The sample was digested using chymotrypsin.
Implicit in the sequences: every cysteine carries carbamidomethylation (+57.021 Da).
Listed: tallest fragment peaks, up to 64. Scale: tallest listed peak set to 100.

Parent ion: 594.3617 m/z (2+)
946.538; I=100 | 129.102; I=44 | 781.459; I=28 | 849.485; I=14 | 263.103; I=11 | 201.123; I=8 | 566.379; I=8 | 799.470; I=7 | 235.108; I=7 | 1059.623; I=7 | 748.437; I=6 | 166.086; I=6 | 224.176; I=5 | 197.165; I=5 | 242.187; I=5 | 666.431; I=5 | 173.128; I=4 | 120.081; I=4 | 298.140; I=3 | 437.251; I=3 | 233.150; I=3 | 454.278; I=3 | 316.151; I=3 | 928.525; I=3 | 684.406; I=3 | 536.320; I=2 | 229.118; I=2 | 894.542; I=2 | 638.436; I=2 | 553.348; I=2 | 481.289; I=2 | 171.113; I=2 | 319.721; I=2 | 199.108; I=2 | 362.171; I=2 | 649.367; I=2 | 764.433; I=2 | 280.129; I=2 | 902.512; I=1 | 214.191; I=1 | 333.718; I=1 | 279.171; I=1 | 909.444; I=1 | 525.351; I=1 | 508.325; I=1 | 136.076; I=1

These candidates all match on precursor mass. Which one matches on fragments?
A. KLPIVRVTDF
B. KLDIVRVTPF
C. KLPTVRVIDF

C. Matched ions (b and y): 5 for A, 4 for B and 7 for C.

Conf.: 99%
Assigned peaks: immonium F (120.081), y_1 (166.086), int. PT-28 (171.113), int. TV-28 (173.128), int. PT (199.108), int. TV (201.123), a_2 (214.191), b_2-18 (224.176), int. ID (229.118), b_2 (242.187), y_2-18 (263.103), int. PTVR (454.278), int. PTVRV (553.348), y_5 (649.367), int. PTVRVI (666.431), y_6 (748.437), y_7 (849.485), y_8-18 (928.525), y_8 (946.538), y_9 (1059.623)